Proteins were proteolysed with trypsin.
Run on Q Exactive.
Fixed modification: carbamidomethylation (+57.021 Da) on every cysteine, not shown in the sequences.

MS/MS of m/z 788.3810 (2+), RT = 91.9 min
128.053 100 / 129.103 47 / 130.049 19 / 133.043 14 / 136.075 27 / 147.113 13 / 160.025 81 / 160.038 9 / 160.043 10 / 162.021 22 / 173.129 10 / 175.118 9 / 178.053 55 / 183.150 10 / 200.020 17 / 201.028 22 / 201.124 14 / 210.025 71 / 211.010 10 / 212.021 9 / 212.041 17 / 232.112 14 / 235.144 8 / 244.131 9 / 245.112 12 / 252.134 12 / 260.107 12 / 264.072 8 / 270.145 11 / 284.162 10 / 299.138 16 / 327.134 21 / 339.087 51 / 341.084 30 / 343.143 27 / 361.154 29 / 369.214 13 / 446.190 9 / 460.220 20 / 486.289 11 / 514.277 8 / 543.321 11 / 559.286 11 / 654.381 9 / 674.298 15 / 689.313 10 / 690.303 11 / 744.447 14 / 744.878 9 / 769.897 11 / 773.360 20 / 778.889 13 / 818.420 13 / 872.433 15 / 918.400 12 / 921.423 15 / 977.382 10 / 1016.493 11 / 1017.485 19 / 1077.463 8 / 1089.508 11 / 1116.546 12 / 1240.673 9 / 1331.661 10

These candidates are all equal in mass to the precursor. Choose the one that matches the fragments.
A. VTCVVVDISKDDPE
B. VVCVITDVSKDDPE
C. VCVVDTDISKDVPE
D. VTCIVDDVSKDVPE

Choice A, VTCVVVDISKDDPE. Number of matched b and y ions: 10 for A, 4 for B, 4 for C and 5 for D.

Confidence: 0.99
Ion assignments: y1-H2O = 130.049, immonium C(cam) = 133.043, a2 = 173.129, b2 = 201.124, y2 = 245.112, b3-H2O = 343.143, b3 = 361.154, b4 = 460.220, b5 = 559.286, y6 = 690.303, y8 = 918.400, y9 = 1017.485, y10 = 1116.546, b12 = 1331.661